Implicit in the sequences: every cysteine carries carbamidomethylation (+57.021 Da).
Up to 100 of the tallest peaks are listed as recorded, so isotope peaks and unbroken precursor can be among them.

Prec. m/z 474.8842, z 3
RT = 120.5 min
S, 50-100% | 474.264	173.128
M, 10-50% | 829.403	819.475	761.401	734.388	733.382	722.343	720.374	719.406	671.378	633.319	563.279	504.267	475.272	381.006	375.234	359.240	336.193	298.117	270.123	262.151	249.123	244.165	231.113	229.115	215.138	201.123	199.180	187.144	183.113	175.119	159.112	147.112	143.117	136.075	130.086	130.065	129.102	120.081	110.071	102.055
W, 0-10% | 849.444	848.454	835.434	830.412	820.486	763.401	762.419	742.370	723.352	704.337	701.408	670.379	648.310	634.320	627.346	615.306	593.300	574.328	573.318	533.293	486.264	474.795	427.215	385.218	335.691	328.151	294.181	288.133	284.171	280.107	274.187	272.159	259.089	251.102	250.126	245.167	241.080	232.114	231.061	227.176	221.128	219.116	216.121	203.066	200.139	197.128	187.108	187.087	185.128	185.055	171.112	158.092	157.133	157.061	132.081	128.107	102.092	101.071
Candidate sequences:
1. SIDDYSDEITHK, almost certain, 99%
Modifications: none | Theoretical neutral mass: 1421.6311 Da | Error: -0.2 ppm | Matched intensity: 24% | Bond coverage: 7 of 11 | Organism: Danio rerio | Neutral mass: 1421.631 Da | Order not fixed by the main ion series: S1-I2, D3-Y5, E8-I9
Ions assigned: 173.128 a2, 136.075 immonium Y, 201.123 b2, 129.102 y1-H2O, 147.112 y1, 102.055 immonium E, 110.071 immonium H, 829.403 y7, 130.086 y1-NH3, 183.113 b2-H2O, 385.218 y3, 742.370 y6, 284.171 y2, 830.412 y7 iso1, 627.346 y5

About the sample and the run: Source species: Danio rerio. Conditions of this sample: material: whole brain homogenate. Digestion enzyme: trypsin. Data acquired on Q Exactive.